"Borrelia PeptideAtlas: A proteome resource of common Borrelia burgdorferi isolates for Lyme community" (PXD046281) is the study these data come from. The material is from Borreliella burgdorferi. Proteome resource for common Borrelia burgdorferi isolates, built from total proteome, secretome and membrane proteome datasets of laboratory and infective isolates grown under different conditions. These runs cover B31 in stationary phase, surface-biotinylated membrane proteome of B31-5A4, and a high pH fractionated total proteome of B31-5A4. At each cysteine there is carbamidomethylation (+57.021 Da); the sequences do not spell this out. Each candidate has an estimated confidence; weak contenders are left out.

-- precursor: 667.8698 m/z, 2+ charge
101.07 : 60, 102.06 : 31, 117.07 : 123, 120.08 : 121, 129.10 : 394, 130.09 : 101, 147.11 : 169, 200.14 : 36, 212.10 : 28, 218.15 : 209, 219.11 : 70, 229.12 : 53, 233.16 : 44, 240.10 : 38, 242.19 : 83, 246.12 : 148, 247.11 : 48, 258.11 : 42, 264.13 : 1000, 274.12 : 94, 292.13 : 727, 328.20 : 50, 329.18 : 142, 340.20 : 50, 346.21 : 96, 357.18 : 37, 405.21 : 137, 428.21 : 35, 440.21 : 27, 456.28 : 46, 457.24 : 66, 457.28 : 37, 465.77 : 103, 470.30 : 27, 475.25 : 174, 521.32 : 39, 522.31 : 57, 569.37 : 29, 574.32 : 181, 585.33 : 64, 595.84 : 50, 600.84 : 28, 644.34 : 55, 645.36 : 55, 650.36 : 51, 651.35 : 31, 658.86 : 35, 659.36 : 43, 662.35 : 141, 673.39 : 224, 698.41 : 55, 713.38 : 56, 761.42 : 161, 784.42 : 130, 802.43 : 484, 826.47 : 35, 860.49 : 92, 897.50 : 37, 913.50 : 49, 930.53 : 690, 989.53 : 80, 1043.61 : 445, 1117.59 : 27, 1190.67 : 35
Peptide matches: unidentified
Observed mass: 1333.725 Da